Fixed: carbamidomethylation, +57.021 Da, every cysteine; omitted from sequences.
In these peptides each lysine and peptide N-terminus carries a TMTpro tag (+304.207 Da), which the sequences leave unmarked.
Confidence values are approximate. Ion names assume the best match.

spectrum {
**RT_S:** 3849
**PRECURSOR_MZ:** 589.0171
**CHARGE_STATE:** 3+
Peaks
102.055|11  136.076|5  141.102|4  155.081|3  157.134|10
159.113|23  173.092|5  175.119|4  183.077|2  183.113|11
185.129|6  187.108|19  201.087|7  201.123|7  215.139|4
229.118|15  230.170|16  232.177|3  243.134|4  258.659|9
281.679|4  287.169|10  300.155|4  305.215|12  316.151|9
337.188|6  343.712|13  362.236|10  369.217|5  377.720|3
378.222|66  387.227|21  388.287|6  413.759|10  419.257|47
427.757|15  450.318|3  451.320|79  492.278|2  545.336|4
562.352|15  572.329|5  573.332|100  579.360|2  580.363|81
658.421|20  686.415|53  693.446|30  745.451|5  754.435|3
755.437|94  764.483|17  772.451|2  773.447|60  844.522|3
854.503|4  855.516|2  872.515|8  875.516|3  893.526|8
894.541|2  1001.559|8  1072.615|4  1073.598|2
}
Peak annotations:
ion	m/z
b4	573.332
b6-H2O	755.437
y2	580.363
y1	451.320
b6	773.447
b5	686.415
b2	419.257
y3	693.446
int. SV-CO	159.113
a5	658.421
int. SV	187.108
y4	764.483
y2-H2O	562.352
int. VE	229.118
cleaved tag	305.215
immonium E	102.055
int. LS-H2O	183.113
b1	362.236
int. AL-CO	157.134
int. SVE	316.151
b8	1001.559
b7	872.515
y5	893.526
int. EA	201.087
int. LS	201.123
int. AL	185.129
a6	745.451
int. EA-CO	173.092
int. LE-CO	215.139
int. VEA	300.155
int. LE	243.134
b7-H2O	854.503
a4	545.336
y2-H2O(2+)	281.679
a7	844.522
y5-H2O	875.516
int. GP	155.081
int. EA-H2O	183.077
Putative IDs: {"GGPGLSVEALEK": "99%"}
Modifications: only the fixed ones; Formula: C66[13C]14H135N15[15N]4O24; Calculated monoisotopic mass: 1764.0278 Da; Error: +0.9 ppm; Intensity explained: 78%; Bond coverage: 10 of 11; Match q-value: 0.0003; Observed mass: 1764.029 Da

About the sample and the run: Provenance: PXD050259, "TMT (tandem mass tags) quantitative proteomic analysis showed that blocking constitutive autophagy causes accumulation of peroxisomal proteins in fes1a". The sample under study is from Arabidopsis thaliana. The digestion used trypsin. Instrument = Q Exactive HF; fragmentation = HCD.